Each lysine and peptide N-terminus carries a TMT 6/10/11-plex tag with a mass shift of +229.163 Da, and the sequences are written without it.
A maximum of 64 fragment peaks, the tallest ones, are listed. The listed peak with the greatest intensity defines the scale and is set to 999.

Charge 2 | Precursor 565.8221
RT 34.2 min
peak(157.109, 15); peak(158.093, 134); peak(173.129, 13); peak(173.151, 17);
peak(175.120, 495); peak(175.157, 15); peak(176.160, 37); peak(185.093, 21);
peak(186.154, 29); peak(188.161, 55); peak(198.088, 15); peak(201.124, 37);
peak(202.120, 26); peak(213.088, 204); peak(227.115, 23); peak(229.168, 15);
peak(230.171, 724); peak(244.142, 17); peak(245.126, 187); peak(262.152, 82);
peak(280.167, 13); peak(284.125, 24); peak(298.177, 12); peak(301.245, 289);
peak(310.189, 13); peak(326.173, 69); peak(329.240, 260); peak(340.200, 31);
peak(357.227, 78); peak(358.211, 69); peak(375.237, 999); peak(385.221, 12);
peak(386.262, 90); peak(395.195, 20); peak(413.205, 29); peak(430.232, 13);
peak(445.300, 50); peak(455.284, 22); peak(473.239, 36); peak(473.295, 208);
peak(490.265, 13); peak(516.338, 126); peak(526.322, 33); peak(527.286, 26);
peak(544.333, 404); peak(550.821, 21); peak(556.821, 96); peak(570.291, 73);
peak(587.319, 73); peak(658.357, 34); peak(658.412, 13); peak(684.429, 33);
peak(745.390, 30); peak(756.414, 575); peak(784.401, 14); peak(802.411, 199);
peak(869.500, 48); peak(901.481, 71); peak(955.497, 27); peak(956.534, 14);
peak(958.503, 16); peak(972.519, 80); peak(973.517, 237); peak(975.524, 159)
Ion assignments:
375.237  y3+
230.171  whole tag
756.414  b6+
175.120  y1+
544.333  b4+
301.245  a1+
329.240  b1+
473.295  b3+
213.088  int PD
802.411  y8+
245.126  y2-NH3+
158.093  y1-NH3+
516.338  a4+
556.821  precursor-H2O++
386.262  b2+
262.152  y2+
357.227  y3-H2O+
570.291  y5-NH3+
587.319  y5+
326.173  int PDL
358.211  y3-NH3+
445.300  a3+
869.500  b7+
201.124  int LS
473.239  y4-NH3+
658.357  y6+
526.322  b4-H2O+
745.390  y7+
413.205  int PDLS
284.125  int APD
455.284  b3-H2O+
185.093  int PD-CO
244.142  y2-H2O+
157.109  y1-H2O+
784.401  y8-H2O+
956.534  b8+
490.265  y4+
173.129  int LS-CO
Hits:
1. VGSAPDLSR	confident
Modifications: only the fixed ones
Chemical formula: C45[13C]4H84N13[15N]O16
Theoretical neutral mass: 1129.6294 Da
Explained intensity: 85%
Backbone bonds with an ion: 8 of 8
Taxon: Drosophila melanogaster
Precursor neutral mass: 1129.630 Da

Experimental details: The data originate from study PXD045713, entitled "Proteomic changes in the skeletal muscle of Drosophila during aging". The analysed material came from Drosophila melanogaster. Experimental condition: run type: fraction series; strain: w1118; material: thorax (skeletal muscle), male; mixed conditions: age 1 week and 8 weeks; fraction: 15. The enzyme used for digestion was trypsin. Fragment spectra were generated by HCD and measured on Orbitrap Fusion.